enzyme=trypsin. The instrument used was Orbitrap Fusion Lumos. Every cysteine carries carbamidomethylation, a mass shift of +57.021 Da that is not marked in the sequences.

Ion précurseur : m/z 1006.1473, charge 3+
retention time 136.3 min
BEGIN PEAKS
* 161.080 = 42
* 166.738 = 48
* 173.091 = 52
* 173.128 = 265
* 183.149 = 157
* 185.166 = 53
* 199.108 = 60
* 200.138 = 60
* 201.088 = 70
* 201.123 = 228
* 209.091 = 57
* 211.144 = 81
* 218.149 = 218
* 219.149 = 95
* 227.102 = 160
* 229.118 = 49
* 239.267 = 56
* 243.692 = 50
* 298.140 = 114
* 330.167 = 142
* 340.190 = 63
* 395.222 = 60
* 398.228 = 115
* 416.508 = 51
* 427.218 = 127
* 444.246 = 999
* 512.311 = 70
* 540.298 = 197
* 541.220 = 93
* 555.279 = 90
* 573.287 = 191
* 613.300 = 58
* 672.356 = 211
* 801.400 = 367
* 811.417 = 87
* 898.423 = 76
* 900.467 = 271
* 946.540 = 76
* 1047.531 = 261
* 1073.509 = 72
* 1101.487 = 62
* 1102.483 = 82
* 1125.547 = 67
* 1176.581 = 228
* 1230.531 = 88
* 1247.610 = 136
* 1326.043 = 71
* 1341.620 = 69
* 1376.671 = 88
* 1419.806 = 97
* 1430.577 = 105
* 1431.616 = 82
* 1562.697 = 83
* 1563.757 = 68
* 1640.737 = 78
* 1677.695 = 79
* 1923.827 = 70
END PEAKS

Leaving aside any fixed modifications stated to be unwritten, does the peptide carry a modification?
No, none.

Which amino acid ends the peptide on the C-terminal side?
Lysine, written K.

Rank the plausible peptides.
SLEPLPSSGPDFGGLGEEAEFVEVEPEAK
Match confidence: almost certain, 99%

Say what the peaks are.
444.246 = y4, 801.400 = y7, 900.467 = y8, 173.128 = a2, 1047.531 = y9, 1176.581 = y10, 201.123 = b2, 218.149 = y2, 672.356 = y6, 540.298 = b5, 573.287 = y5, 227.102 = int. EP, 183.149 = int. PL-CO, 330.167 = b3, 1247.610 = y11, 427.218 = b4, 298.140 = int. PEA, 555.279 = y5-H2O, 1376.671 = y12, 811.417 = b8, 1562.697 = y14, 211.144 = int. PL, 201.088 = int. EA, 512.311 = a5, 1341.620 = b14, 199.108 = int. EP-CO, 200.138 = y2-H2O, 209.091 = int. EP-H2O, 173.091 = int. EA-CO, 229.118 = int. VE

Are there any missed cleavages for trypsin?
Count: 0.

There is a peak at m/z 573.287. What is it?
Peak at m/z 573.287, assigned y5: the last 5 residues (EPEAK), charge 1+.